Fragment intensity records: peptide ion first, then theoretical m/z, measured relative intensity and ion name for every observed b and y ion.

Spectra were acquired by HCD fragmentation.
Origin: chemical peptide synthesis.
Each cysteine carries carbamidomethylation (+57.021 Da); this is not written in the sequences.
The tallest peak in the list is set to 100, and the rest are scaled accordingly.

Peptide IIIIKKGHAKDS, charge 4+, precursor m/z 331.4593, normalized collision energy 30
106.050/8 y1
221.077/19 y2
227.175/38 b2
279.138/5 y5(2+)
349.172/18 y3
366.221/18 y10(3+)
371.696/13 y7(2+)
403.915/16 y11(3+)
420.209/19 y4
435.743/83 y8(2+)
492.285/100 y9(2+)
548.827/42 y10(2+)
557.268/11 y5
614.289/35 y6
742.384/66 y7
870.479/36 y8
983.563/5 y9

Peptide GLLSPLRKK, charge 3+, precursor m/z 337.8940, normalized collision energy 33
147.113/17 y1
171.113/12 b2
272.700/2 y4(2+)
275.208/4 y2
321.227/84 y5(2+)
364.742/28 y6(2+)
421.285/3 y7(2+)
431.309/13 y3
544.393/42 y4
641.446/100 y5
728.478/31 y6

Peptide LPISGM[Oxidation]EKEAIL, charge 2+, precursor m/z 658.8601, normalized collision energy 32
132.102/15 y1
211.144/100 b2
245.186/25 y2
324.228/19 b3
411.260/13 b4
436.731/6 b8(2+)
468.282/2 b5
501.252/19 b9(2+)
536.771/84 b10(2+)
573.361/8 y5
593.313/27 b11(2+)
602.318/67 y11(2+)
615.317/6 b6
702.403/4 y6
744.360/10 b7
849.439/3 y7
872.455/7 b8
906.460/11 y8
993.492/42 y9
1001.497/9 b9
1072.534/45 b10
1106.576/16 y10
1185.618/6 b11
1203.629/6 y11

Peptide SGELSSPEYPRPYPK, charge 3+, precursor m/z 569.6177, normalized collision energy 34
145.061/32 b2
147.113/3 y1
244.166/22 y2
274.103/44 b3
387.187/3 b4
460.753/9 y7(2+)
504.282/4 y4
525.274/4 y8(2+)
573.801/100 y9(2+)
617.317/29 y10(2+)
660.383/3 y5
660.833/22 y11(2+)
717.375/6 y12(2+)
757.436/55 y6
920.499/36 y7
1049.542/21 y8
1146.594/31 y9
1233.626/6 y10
1320.658/6 y11

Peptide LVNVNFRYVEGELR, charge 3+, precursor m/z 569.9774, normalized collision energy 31
175.119/5 y1
213.160/10 b2
288.203/8 y2
327.203/4 b3
474.267/3 y4
584.809/3 y9(2+)
603.310/3 y5
641.831/14 y10(2+)
646.343/3 b11(2+)
691.365/13 y11(2+)
748.386/100 y12(2+)
797.920/19 y13(2+)
865.441/1 y7

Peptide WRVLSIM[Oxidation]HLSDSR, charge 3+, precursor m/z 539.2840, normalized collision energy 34
175.119/23 y1
262.151/100 y2
321.690/2 b5(2+)
343.188/3 b2
357.680/23 y6(2+)
377.178/7 y3
378.232/2 b6(2+)
431.198/5 y7(2+)
451.749/3 b7(2+)
464.210/48 y4
520.279/12 b8(2+)
555.340/5 b4
576.821/4 b9(2+)
577.294/48 y5
620.337/2 b10(2+)
637.332/5 y11(2+)
642.372/19 b5
677.850/10 b11(2+)
714.353/29 y6
755.456/28 b6
861.388/1 y7
902.492/18 b7
1039.551/2 b8

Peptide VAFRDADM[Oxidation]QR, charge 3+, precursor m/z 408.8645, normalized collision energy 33
171.113/1 b2
175.119/29 y1
225.610/1 y3(2+)
283.124/2 y4(2+)
303.178/18 y2
450.213/23 y3
474.282/42 b4
565.240/31 y4
589.309/100 b5
636.277/10 y5
660.346/7 b6
751.304/6 y6
775.373/9 b7

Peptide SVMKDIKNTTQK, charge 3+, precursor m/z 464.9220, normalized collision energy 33
147.113/37 y1
187.108/59 b2
275.171/17 y2
318.148/5 b3
360.206/28 y6(2+)
376.219/24 y3
416.748/37 y7(2+)
446.243/4 b4
458.750/4 b8(2+)
474.261/13 y8(2+)
477.267/32 y4
509.273/2 b9(2+)
538.309/41 y9(2+)
559.797/2 b10(2+)
561.270/74 b5
591.310/100 y5
603.829/99 y10(2+)
623.827/1 b11(2+)
653.363/7 y11(2+)
674.354/11 b6
719.405/53 y6
832.489/21 y7
947.516/55 y8
1075.611/8 y9

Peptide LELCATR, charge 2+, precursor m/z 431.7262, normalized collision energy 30
175.119/11 y1
243.134/38 b2
254.121/3 y4(2+)
276.167/4 y2
310.663/6 y5(2+)
347.204/16 y3
356.218/1 b3
507.234/43 y4
620.318/100 y5
749.361/34 y6

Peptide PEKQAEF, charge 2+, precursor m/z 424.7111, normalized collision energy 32
166.086/100 y1
227.103/18 b2
342.172/12 b6(2+)
355.198/18 b3
483.256/31 b4
554.293/15 b5
622.320/14 y5
683.336/16 b6
751.362/16 y6

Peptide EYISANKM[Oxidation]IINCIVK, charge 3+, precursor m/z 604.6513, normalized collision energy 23
147.113/6 y1
246.181/2 y2
293.113/16 b2
373.715/2 y6(2+)
406.197/2 b3
567.822/4 y9(2+)
590.308/1 b10(2+)
624.844/12 y10(2+)
633.339/27 y5
660.362/20 y11(2+)
703.878/100 y12(2+)
746.423/19 y6
760.420/51 y13(2+)
806.404/23 b7
859.507/6 y7
953.440/2 b8
1006.542/4 y8

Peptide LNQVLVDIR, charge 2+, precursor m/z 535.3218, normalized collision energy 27
175.119/5 y1
228.134/33 b2
288.203/52 y2
308.195/2 y5(2+)
356.193/39 b3
403.230/23 y3
421.758/7 y7(2+)
455.261/17 b4
478.780/8 y8(2+)
502.298/33 y4
568.345/4 b5
615.382/100 y5
667.414/2 b6
714.451/56 y6
782.441/1 b7
842.509/44 y7
956.552/7 y8

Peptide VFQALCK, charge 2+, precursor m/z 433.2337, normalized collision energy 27
147.113/38 y1
247.144/31 b2
307.143/39 y2
310.165/3 y5(2+)
383.699/19 y6(2+)
420.228/22 y3
446.240/2 b4
491.265/62 y4
619.323/100 y5
766.392/61 y6